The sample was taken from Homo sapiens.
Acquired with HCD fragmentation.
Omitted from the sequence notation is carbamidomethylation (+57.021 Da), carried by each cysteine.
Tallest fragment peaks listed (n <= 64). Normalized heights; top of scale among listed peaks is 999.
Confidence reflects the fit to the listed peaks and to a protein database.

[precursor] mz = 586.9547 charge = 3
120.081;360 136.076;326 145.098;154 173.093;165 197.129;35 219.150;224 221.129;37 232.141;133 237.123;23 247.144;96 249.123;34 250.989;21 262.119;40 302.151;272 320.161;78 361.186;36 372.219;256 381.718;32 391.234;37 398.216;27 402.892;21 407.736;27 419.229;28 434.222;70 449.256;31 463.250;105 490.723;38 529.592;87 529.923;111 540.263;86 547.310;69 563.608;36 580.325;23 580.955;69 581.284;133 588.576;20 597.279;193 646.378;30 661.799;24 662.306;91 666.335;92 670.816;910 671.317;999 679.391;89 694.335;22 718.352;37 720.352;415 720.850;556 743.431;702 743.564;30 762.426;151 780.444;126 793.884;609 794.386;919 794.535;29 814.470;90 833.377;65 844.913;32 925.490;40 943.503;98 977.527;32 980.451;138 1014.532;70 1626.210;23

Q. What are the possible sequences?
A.
1. ATFVFNVFDENKDGR (confident)

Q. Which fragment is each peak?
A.
120.081	Imm-F
145.098	a2
173.093	b2
219.150	internal FV-CO
221.129	internal TF-CO
232.141	y2
247.144	internal FV
249.123	internal TF
262.119	internal FN
302.151	b3-H2O
320.161	b3
361.186	internal VFN
391.234	a4
419.229	b4
490.723	y8++
529.592	y13+++
529.923	y13+++ M+1
540.263	y9++
580.955	prec-H2O+++
581.284	prec-NH3+++
597.279	y10++
662.306	y11-NH3++
670.816	y11++
671.317	y11++ M+1
718.352	y6
720.352	y12++
720.850	y12++ M+1
793.884	y13++
794.386	y13++ M+1
833.377	y7
980.451	y8